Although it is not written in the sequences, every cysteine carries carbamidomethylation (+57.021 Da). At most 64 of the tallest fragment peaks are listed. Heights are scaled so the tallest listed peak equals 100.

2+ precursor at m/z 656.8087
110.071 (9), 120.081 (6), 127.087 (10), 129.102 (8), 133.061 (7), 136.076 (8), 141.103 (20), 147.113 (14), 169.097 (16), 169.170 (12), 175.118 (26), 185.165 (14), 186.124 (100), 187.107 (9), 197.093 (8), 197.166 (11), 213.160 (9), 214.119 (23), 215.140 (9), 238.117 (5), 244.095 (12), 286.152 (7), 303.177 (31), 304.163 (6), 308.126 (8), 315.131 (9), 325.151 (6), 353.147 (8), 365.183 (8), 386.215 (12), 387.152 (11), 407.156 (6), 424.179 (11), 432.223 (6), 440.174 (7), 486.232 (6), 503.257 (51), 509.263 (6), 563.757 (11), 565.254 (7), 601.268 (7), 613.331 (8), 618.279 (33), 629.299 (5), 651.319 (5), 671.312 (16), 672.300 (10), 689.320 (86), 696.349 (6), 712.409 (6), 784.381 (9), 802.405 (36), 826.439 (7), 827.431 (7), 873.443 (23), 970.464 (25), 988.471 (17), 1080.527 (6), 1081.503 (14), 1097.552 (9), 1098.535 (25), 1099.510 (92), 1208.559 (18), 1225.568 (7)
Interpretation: NVQ(-17.03)DAIADAEQR
Confidence: 90%
Modified residues: ammonia loss on Q3
Chemical formula: C53H85N17O22
Calculated monoisotopic mass: 1311.6055 Da
Error: -2.0 ppm
Intensity explained: 62%
Bond coverage: 10 of 11
Organism: Homo sapiens
Observed mass: 1311.603 Da
Fragment ions: {"186.124": "a2", "1099.510": "y10", "689.320": "y6", "503.257": "y4", "802.405": "y7", "618.279": "y5", "303.177": "y2", "175.118": "y1", "970.464": "y9-H2O", "214.119": "b2", "873.443": "y8", "988.471": "y9", "671.312": "y6-H2O", "1081.503": "y10-H2O", "387.152": "int(ADAE)", "672.300": "y6-NH3", "197.093": "b2-NH3", "308.126": "b3-NH3", "286.152": "y2-NH3", "440.174": "b4", "486.232": "y4-NH3", "432.223": "y3", "325.151": "b3"}

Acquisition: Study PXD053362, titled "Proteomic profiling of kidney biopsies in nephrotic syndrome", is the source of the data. Derived from Homo sapiens. Conditions of this sample: material: laser-microdissected kidney biopsy tissue (FFPE); clinical group: idiopathic nephrotic syndrome. Digested with trypsin. Which instrument and fragmentation? Orbitrap Exploris 480 and HCD.